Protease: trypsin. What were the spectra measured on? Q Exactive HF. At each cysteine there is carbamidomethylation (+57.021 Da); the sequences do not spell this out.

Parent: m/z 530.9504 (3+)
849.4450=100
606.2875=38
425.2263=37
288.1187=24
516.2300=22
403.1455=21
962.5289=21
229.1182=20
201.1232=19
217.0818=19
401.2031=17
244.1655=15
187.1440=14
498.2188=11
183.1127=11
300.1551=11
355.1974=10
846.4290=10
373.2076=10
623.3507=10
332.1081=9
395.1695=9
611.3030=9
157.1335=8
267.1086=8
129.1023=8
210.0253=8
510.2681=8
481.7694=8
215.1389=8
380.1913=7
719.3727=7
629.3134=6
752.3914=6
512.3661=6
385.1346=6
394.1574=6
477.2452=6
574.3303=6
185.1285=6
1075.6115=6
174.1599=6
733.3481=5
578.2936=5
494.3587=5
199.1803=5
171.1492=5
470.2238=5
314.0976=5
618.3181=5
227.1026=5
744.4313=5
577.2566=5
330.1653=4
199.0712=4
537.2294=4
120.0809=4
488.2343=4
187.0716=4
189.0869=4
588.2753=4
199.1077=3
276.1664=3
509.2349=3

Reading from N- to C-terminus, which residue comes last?
That is lysine (K).

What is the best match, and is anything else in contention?
LDTDAIIPEIHEPK (secure, 99%)

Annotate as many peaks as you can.
- y2, 244.17
- y3, 373.21
- y4, 510.27
- y5, 623.35
- y6, 752.39
- y7, 849.45
- y7²⁺, 425.23
- y8, 962.53
- y8²⁺, 481.77
- y9, 1075.61
- b2, 229.12
- b3, 330.17
- b5, 516.23
- b6, 629.31
- y1-H2O, 129.10
- y3-H2O, 355.20
- b5-H2O, 498.22
- b6-H2O, 611.30
- a2, 201.12
- a5, 488.23
- AI-CO internal, 157.13
- AI internal, 185.13
- DA internal, 187.07
- DT-CO internal, 189.09
- DT-H2O internal, 199.07
- PE-CO internal, 199.11
- DT internal, 217.08
- PE internal, 227.10
- HE internal, 267.11
- TDA internal, 288.12
- DAI internal, 300.16
- DTD-H2O internal, 314.10
- DTD internal, 332.11
- EIH internal, 380.19
- TDAI internal, 401.20
- DTDA internal, 403.15
- PEIH internal, 477.25
- EIHE internal, 509.23
- PEIHE internal, 606.29

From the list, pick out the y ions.
y2, y3, y4, y5, y6, y7, y8 and y9.

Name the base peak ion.
The signal at m/z 849.4450 corresponds to y7, namely the last 7 residues (PEIHEPK), charge 1+.

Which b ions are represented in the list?
b2, b3, b5 and b6.

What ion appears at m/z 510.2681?
m/z 510.2681 is labelled y4, which refers to the last 4 residues (HEPK), charge 1+.